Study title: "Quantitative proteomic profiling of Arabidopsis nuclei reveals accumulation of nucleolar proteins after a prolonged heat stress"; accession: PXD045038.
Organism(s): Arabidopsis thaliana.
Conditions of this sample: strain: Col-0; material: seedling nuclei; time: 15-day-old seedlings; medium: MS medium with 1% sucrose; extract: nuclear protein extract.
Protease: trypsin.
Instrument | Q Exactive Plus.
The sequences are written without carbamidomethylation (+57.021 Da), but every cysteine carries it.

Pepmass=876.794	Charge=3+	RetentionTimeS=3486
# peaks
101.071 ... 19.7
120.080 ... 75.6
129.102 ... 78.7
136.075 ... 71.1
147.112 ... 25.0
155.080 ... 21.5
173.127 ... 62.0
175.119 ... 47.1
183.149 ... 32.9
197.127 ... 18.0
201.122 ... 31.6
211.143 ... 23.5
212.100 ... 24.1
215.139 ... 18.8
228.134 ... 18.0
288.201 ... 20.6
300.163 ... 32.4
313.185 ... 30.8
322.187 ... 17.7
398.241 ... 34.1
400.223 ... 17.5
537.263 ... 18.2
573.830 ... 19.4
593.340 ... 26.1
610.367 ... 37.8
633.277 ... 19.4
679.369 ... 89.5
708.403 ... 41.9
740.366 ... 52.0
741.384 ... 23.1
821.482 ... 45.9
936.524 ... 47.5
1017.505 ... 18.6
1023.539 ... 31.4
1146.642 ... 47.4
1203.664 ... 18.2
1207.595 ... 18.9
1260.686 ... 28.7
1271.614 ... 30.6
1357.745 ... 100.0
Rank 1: KGNPPVM(ox)PSVM(ox)TPGGPLDLSSVLFR
Posterior probability: 99%
Mods: oxidation on M7 and oxidation on M11 | Elemental formula: C116H190N30O35S2 | Calculated mass: 2627.3451 Da | Bonds covered: 13 of 24 | Order not fixed by the main ion series: K1-N3, P4-V6, P8-V10, M11-T12, P16-L17, S20-L23
Peak annotations: 175.119 is y_1, 322.187 is y_2, 708.403 is y_6, 821.482 is y_7, 936.524 is y_8, 1146.642 is y_10, 573.830 is y_10++, 1203.664 is y_11, 1260.686 is y_12, 1357.745 is y_13, 679.369 is y_13++, 300.163 is b_3, 593.340 is b_6, 740.366 is b_7, 1023.539 is b_10, 1271.614 is b_12, 155.080 is internal PG, 173.127 is internal LS-CO, 183.149 is internal PL-CO, 197.127 is internal PV, 201.122 is internal LS, 211.143 is internal PL, 537.263 is internal PGGPLD, 120.080 is imm(F)